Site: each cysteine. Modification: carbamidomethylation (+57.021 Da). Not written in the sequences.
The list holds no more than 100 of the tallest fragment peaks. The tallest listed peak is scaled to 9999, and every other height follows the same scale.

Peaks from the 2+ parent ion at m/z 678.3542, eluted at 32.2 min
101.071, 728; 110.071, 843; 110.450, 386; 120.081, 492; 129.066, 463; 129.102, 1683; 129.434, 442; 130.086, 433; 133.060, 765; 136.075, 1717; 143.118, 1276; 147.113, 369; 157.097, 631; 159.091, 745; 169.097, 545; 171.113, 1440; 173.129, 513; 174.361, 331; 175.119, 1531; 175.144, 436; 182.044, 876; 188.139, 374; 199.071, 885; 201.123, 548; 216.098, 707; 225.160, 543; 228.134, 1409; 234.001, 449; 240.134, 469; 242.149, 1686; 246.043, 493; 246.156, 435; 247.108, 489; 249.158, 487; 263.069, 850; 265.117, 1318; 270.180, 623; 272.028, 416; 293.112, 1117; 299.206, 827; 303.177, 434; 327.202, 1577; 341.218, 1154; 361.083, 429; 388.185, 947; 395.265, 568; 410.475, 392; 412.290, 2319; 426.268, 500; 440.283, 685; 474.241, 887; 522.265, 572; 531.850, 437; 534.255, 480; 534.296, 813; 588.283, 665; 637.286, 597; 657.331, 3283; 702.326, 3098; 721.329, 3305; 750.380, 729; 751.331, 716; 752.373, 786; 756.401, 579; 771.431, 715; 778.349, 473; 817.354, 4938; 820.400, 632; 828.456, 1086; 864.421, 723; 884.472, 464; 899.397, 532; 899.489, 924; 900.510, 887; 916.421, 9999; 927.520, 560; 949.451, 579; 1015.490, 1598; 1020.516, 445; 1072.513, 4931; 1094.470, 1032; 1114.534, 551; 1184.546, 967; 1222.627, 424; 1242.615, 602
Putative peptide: LGLGVVDNNGNGAR (99%)
Mods: none
Formula: C55H94N20O20
Monoisotopic mass: 1354.6953 Da
Mass error: -1.1 ppm
Explained intensity: 45%
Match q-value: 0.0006
Source protein: Serine protease, putative (MT0133, L7N4F0)
Protein positions: 270-283
Taxon: Mycobacterium tuberculosis
Neutral mass: 1354.694 Da
Cleavage: one end was not made by the enzyme
Marked peaks: 143.118 is a2, 171.113 is b2, 175.119 is y1, 228.134 is int. GLG, 246.156 is y2, 270.180 is int. LGV, 303.177 is y3, 327.202 is int. GLGV, 341.218 is b4, 412.290 is a5, 440.283 is b5, 474.241 is y5, 588.283 is y6, 702.326 is y7, 817.354 is y8, 899.397 is y9-NH3, 916.421 is y9, 1015.490 is y10, 1072.513 is y11, 1242.615 is y13

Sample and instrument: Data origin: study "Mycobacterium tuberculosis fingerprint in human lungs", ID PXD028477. Species listed for the study: Homo sapiens and Mycobacterium tuberculosis H37Rv. Sample details: material: exhaled breath condensate; extract: total protein, trypsin digest. Cleaved with trypsin. Spectrometer: Q Exactive HF-X.